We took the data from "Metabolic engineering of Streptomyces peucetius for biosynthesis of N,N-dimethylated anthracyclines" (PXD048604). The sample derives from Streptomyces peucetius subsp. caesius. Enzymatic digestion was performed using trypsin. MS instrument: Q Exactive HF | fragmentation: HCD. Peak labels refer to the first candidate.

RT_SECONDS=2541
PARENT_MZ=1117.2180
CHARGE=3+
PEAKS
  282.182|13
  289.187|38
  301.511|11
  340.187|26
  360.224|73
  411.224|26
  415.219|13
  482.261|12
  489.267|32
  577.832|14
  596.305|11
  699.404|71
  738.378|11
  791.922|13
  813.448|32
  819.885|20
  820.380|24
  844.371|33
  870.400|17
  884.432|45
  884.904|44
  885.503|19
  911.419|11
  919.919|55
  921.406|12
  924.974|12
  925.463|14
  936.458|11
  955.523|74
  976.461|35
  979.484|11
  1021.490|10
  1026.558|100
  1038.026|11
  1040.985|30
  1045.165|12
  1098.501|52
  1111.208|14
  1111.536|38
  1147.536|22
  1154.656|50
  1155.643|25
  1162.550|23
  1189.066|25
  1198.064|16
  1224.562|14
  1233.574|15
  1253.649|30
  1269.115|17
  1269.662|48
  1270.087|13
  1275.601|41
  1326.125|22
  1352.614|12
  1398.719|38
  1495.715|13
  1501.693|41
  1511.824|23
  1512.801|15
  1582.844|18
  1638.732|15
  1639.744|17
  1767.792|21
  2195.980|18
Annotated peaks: 282.18 b3-H2O | 289.19 y3 | 340.19 internal PLE | 360.22 y4 | 411.22 internal PLEA | 415.22 b4 | 482.26 internal PLEAA | 489.27 y5 | 577.83 y12 2+ | 699.40 y7 | 791.92 y16 2+ | 813.45 y8 | 819.89 b14 2+ | 820.38 b14 2+ isotope | 844.37 b8 | 911.42 b16-NH3 2+ | 919.92 b16 2+ | 924.97 y18 2+ | 955.52 y10 | 976.46 b17 2+ | 1026.56 y11 | 1038.03 y20 2+ | 1040.99 b18 2+ | 1098.50 b19 2+ | 1111.21 parent-H2O 3+ | 1111.54 parent-NH3 3+ | 1147.54 b10 | 1154.66 y12 | 1162.55 b20 2+ | 1189.07 b21-H2O 2+ | 1198.06 b21 2+ | 1224.56 b22-H2O 2+ | 1233.57 b22 2+ | 1253.65 y23 2+ | 1269.12 b23 2+ | 1275.60 b11 | 1326.13 b24 2+ | 1398.72 y14 | 1495.72 b27 2+ | 1501.69 b13 | 1511.82 y15 | 1582.84 y16 | 1638.73 b14 | 1639.74 b14 isotope | 1767.79 b15 | 2195.98 b19
Match: VSLDENADFRQPEHEALEDKAAANPLEAAAK - 99%
Calculated monoisotopic mass: 3348.6222 Da
Backbone bonds with an ion: 19 of 30
Precursor neutral mass: 3348.632 Da